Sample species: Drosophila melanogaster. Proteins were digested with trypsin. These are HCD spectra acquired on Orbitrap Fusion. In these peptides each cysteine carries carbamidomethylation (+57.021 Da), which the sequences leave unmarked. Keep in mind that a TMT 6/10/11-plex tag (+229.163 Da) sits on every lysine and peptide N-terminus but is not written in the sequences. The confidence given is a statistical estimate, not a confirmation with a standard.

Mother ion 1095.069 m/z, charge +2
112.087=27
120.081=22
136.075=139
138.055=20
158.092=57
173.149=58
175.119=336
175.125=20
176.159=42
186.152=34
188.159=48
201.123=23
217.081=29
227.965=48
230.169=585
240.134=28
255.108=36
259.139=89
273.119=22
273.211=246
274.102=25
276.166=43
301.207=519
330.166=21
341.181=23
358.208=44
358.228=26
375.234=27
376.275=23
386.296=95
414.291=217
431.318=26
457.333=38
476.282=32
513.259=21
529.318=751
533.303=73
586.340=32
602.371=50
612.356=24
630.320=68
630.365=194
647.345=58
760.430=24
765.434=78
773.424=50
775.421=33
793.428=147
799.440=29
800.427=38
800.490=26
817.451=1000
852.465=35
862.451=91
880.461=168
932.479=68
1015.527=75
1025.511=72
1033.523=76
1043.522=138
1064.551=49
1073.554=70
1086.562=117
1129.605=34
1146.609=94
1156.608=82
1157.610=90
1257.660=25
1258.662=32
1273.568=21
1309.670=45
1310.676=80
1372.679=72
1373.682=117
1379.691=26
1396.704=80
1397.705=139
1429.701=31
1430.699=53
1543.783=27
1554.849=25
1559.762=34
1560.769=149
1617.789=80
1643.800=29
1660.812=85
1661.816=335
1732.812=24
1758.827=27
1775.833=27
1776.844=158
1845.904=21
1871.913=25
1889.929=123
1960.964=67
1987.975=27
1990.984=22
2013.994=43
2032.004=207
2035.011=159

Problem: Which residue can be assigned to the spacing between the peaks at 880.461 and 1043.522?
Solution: Observed 163.061, residue mass 163.063, matched to tyrosine (Y).

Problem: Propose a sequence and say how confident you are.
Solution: ALDTYSYLTDGLNGTVTR (prob. 99%)

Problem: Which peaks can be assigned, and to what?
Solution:
  175.119 y(1)
  276.166 y(2)
  375.234 y(3)
  476.282 y(4)
  533.303 y(5)
  647.345 y(6)
  760.430 y(7)
  817.451 y(8)
  932.479 y(9)
  1033.523 y(10)
  1146.609 y(11)
  1309.670 y(12)
  1396.704 y(13)
  1559.762 y(14)
  1660.812 y(15)
  1775.833 y(16)
  301.207 b(1)
  414.291 b(2)
  529.318 b(3)
  630.365 b(4)
  793.428 b(5)
  880.461 b(6)
  1043.522 b(7)
  1156.608 b(8)
  1257.660 b(9)
  1372.679 b(10)
  1429.701 b(11)
  158.092 y(1)-NH3
  259.139 y(2)-NH3
  358.208 y(3)-NH3
  630.320 y(6)-NH3
  799.440 y(8)-H2O
  800.427 y(8)-NH3
  1643.800 y(15)-NH3
  1758.827 y(16)-NH3
  1871.913 y(17)-NH3
  612.356 b(4)-H2O
  775.421 b(5)-H2O
  862.451 b(6)-H2O
  1025.511 b(7)-H2O
  273.211 a(1)
  386.296 a(2)
  602.371 a(4)
  765.434 a(5)
  852.465 a(6)
  1015.527 a(7)
  1086.562 parent-NH3 2+
  201.123 int TV
  217.081 int DT
  255.108 int NGT-H2O
  273.119 int NGT
  274.102 int TDG
  330.166 int LDT
  112.087 R-NH3 immonium
  136.075 Y immonium
  230.169 tag ion
  1157.610 b(8) M+1
  1258.662 b(9) M+1
  1373.682 b(10) M+1
  1430.699 b(11) M+1

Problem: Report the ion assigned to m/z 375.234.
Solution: The ion observed at m/z 375.234 is y(3). It represents the last 3 residues (VTR), charge 1+.